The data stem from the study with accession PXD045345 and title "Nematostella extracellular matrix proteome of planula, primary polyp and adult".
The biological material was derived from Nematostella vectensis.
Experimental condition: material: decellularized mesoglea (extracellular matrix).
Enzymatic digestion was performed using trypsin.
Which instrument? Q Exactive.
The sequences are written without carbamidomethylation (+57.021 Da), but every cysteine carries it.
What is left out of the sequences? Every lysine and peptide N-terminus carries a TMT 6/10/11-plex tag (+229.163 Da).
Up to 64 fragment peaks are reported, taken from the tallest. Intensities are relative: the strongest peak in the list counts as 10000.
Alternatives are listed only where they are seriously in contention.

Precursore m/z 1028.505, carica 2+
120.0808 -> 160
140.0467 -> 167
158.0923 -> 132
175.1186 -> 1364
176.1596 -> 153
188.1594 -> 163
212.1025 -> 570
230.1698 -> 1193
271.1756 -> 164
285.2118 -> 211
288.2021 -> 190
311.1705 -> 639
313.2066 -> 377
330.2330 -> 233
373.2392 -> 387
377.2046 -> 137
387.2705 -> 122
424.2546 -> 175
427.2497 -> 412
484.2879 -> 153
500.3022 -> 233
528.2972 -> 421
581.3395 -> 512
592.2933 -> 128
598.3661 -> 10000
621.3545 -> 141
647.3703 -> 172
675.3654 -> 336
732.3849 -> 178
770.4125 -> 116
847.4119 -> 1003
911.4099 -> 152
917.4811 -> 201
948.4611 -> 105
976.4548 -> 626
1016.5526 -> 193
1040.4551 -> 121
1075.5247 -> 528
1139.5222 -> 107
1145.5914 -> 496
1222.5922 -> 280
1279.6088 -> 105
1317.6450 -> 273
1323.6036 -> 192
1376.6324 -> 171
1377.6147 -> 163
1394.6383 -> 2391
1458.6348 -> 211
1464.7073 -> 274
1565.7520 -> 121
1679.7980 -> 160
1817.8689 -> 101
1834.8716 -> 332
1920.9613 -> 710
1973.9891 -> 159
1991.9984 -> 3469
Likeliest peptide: M(ox)NTFGDEVFGDPNVLR
How sure: high
PTMs: oxidation on M1; Formula: C87[13C]4H139N22[15N]O29S; Theoretical neutral mass: 2054.9934 Da; Backbone bonds with an ion: 12 of 15; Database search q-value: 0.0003; Protein: Laminin subunit gamma-1 (NEMVEDRAFT_v1g119462, A7SIF3); Position in protein: 234-249; Measured neutral mass: 2054.995 Da; Stretches of unproven order: G5-D6, G10-D11, P12-N13
Peak assignments:
120.0808,imm. F
158.0923,y(1)-NH3
175.1186,y(1)
212.1025,int(PN)
230.1698,intact tag
271.1756,y(2)-NH3
288.2021,y(2)
311.1705,int(PNV)
377.2046,b(1)
387.2705,y(3)
424.2546,int(PNVL)
427.2497,b(2)-CH4SO
484.2879,y(4)-NH3
528.2972,b(3)-CH4SO
581.3395,y(5)-NH3
592.2933,b(3)
598.3661,y(5)
675.3654,b(4)-CH4SO
732.3849,b(5)-CH4SO
770.4125,y(7)
847.4119,b(6)-CH4SO
911.4099,b(6)
917.4811,y(8)
976.4548,b(7)-CH4SO
1016.5526,y(9)
1040.4551,b(7)
1075.5247,b(8)-CH4SO
1139.5222,b(8)
1145.5914,y(10)
1222.5922,b(9)-CH4SO
1279.6088,b(10)-CH4SO
1317.6450,y(12)
1394.6383,b(11)-CH4SO
1458.6348,b(11)
1464.7073,y(13)
1565.7520,y(14)
1679.7980,y(15)